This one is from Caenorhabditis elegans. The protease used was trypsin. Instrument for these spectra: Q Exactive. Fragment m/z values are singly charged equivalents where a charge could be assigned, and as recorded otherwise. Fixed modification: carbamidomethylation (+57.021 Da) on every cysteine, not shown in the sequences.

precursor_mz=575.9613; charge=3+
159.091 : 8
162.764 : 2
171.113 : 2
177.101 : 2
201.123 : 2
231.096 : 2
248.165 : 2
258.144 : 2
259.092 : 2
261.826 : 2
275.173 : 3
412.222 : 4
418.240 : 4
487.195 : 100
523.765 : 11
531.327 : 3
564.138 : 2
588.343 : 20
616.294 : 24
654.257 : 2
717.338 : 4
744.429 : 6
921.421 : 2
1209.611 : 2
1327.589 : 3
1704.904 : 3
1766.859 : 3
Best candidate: ASSLLYGLGFTPDEQK [fairly high]
Modifications: none | Molecular formula: C78H120N18O26 | Share of listed intensity explained: 16% | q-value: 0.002 | Species: Caenorhabditis elegans | Observed mass: 1724.862 Da | Order not shown by the fragments: A1-L8, G9-F10, P12-E14, Q15-K16
Identified fragments:
mz,ion
258.144,y_2-NH3
275.173,y_2
616.294,y_5
717.338,y_6
921.421,y_8